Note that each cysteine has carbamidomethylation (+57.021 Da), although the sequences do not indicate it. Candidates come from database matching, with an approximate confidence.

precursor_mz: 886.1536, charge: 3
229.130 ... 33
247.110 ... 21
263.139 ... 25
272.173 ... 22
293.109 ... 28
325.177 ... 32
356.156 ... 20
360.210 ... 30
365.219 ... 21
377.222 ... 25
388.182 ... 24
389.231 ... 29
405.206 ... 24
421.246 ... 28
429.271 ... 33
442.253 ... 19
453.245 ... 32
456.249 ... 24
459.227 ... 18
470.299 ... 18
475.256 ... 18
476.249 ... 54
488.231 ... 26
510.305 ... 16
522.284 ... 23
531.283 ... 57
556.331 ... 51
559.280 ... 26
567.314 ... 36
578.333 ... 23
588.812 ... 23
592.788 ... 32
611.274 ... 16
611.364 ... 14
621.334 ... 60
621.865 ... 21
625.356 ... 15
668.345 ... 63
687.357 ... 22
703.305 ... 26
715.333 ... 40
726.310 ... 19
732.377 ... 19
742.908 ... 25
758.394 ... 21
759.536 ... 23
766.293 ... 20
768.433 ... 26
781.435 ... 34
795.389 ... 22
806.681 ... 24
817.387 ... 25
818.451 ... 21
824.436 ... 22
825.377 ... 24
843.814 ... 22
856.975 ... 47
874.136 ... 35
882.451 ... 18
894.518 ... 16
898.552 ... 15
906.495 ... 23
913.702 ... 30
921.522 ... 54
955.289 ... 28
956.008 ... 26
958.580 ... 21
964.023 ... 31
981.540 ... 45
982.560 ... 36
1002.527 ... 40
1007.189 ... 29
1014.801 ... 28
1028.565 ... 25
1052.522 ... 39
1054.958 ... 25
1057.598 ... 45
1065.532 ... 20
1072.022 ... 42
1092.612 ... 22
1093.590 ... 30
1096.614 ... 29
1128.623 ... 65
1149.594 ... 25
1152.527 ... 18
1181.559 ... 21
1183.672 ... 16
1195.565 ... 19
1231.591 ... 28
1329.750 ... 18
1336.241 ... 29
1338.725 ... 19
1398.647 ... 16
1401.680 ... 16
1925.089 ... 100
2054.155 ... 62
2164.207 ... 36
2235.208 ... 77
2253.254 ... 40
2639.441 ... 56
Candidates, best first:
#1 QYLAQQLTLLQDLFSLLHTASPR, 99%
Modified residues: none; Formula: C121H194N32O35; Calculated mass: 2655.4384 Da; Mass error: +0.2 ppm
Matched peaks:
272.17  y2
377.22  a3
388.18  b3-NH3
405.21  b3
459.23  b4-NH3
476.25  b4
531.28  y5
668.35  y6
715.33  b6-NH3
732.38  b6
742.91  y13 2+
781.44  y7
894.52  y8
906.50  y16 2+
981.54  y9
1128.62  y10
1338.73  y12-H2O
1925.09  y17
2164.21  y19-NH3
2235.21  y20-NH3

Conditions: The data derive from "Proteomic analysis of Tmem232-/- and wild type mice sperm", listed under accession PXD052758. Species of origin: Mus musculus. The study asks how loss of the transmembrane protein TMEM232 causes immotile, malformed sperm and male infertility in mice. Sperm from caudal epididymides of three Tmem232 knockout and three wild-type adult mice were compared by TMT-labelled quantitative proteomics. Conditions of this sample: material: sperm from caudal epididymis; time: 8 weeks old; multiplexed genotypes: Tmem232 knockout and wild type. Protein digestion was performed with trypsin. Instrument for these spectra: timsTOF Pro. The peak lists were processed by MaxQuant, which moves fragments of known charge to their 1+ m/z.